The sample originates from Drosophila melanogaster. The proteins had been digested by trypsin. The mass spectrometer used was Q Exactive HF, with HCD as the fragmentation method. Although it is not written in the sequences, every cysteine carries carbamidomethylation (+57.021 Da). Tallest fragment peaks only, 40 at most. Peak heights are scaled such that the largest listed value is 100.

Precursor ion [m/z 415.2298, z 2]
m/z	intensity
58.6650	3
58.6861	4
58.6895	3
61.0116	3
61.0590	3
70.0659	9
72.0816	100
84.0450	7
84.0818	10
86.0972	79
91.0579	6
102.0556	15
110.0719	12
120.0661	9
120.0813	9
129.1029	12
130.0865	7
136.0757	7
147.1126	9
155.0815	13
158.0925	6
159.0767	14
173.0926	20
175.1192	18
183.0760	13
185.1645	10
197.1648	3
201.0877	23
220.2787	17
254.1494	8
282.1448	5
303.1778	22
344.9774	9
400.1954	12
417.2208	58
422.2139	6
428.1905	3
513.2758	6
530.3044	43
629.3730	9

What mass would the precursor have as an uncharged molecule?
828.445 Da, where the mass equals 2 times (m/z − 1.00728).

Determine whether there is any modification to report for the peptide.
No modifications to list.

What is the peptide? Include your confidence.
EAVLNGAR
Conf.: 99%

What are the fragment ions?
72.0816 = immonium V, 86.0972 = immonium L/I, 417.2208 = y4, 530.3044 = y5, 201.0877 = b2, 303.1778 = y3, 173.0926 = a2, 175.1192 = y1, 102.0556 = a1, 183.0760 = b2-18, 400.1954 = y4-17, 629.3730 = y6, 84.0450 = immonium E-18, 158.0925 = y1-17, 513.2758 = y5-17, 282.1448 = b3-18